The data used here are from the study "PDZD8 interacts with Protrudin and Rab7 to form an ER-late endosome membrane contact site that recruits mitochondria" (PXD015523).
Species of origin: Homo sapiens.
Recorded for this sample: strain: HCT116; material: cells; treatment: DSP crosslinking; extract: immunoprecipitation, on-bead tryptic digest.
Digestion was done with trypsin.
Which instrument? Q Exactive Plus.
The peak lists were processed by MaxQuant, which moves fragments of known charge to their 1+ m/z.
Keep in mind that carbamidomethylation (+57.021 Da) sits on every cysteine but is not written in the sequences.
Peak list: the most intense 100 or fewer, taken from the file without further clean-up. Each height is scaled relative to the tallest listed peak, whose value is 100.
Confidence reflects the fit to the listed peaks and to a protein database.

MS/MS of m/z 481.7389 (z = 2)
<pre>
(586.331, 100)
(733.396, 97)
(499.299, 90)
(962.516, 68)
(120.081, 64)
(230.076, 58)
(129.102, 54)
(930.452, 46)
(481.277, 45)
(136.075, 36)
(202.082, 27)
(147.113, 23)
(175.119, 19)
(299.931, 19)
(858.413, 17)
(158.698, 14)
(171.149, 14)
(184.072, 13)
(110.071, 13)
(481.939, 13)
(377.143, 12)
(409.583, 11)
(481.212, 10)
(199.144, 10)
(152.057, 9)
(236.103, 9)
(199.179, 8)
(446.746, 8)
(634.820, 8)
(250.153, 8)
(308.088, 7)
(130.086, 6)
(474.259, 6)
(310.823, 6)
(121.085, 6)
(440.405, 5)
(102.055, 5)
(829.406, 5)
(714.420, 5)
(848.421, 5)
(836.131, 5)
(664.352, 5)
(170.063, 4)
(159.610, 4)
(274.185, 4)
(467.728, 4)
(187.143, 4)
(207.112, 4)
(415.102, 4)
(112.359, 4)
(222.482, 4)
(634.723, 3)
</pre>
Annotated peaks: 175.119 [y1 +R], 499.299 [y4 +PNL], 250.153 [y4(2+)], 586.331 [y5 +S], 733.396 [y6 +F], 848.421 [y7 +D], 230.076 [b2 +ND], 377.143 [b3 +F], 202.082 [a2], 120.081 [immonium F], 121.085 [immonium F+i]
Best candidate: NDFSPNLR
Confidence: 99%
Mods: none
Bond coverage: 5 of 7
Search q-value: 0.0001
Source protein: Peroxisome biogenesis factor 2 (PEX2, P28328)
Protein's organism: Homo sapiens
Measured neutral mass: 961.463 Da